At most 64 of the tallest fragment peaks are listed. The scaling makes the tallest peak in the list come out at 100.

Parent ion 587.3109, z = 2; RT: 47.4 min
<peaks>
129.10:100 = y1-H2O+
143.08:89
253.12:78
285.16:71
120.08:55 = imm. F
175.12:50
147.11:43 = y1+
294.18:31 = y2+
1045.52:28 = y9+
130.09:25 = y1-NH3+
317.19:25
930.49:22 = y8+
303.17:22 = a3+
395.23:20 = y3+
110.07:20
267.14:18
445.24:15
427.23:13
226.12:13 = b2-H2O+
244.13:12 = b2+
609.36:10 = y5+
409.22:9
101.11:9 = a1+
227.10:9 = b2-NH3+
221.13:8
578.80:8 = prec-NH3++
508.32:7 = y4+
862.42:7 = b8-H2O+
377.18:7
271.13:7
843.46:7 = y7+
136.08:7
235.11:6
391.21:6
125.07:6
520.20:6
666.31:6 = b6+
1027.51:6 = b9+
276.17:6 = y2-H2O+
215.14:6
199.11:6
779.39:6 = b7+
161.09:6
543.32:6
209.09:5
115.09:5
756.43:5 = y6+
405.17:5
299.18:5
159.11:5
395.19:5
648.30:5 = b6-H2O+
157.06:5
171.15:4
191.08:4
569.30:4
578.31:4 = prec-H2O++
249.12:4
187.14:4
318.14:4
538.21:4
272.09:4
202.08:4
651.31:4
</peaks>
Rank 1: KDSSFTLTFK
Confidence: near certain
Modifications: none
Formula: C54H84N12O17
Monoisotopic mass: 1172.6077 Da
Bonds covered: 9 of 9
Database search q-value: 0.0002
Measured neutral mass: 1172.607 Da
Residues whose order the peaks leave open: none

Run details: The sample was prepared from Drosophila melanogaster. Digestion of the proteins employed trypsin. Run on Q Exactive, fragmented with HCD.